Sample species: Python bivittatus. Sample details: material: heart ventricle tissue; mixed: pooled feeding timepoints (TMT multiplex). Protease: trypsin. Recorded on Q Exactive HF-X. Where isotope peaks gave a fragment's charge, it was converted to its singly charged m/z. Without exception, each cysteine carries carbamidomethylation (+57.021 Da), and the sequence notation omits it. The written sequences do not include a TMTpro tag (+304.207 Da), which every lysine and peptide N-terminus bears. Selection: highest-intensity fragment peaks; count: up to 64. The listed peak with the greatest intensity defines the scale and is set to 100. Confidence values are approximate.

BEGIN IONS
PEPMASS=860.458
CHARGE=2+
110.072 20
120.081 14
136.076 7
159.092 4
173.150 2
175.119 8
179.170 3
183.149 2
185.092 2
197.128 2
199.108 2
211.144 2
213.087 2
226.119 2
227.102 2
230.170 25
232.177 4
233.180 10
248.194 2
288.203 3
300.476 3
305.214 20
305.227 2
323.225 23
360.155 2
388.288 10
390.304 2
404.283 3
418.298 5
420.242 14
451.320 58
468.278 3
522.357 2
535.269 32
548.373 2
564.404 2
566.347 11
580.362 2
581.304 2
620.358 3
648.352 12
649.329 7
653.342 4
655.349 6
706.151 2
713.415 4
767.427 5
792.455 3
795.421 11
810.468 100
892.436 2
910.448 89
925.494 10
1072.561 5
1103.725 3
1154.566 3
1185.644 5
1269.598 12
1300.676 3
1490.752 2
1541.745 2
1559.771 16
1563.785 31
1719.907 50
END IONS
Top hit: DDLFDPFDK
Probability: 99%
Mods: only the fixed ones | Molecular formula: C67[13C]14H120N12[15N]4O24 | Calculated mass: 1718.9012 Da | Intensity explained: 67% | Bond coverage: 8 of 8 | Organism: Python bivittatus | Measured neutral mass: 1718.901 Da | Stretches of unproven order: none
Marked peaks:
- 120.081: Imm-F
- 185.092: int DP-CO
- 213.087: int DP
- 305.214: whole tag
- 360.155: int FDP
- 420.242: b1+
- 451.320: y1+
- 535.269: b2+
- 566.347: y2+
- 620.358: a3+
- 648.352: b3+
- 713.415: y3+
- 767.427: a4+
- 792.455: y4-H2O+
- 795.421: b4+
- 810.468: y4+
- 892.436: b5-H2O+
- 910.448: b5+
- 925.494: y5+
- 1072.561: y6+
- 1154.566: b7+
- 1185.644: y7+
- 1269.598: b8+
- 1300.676: y8+
- 1719.907: p+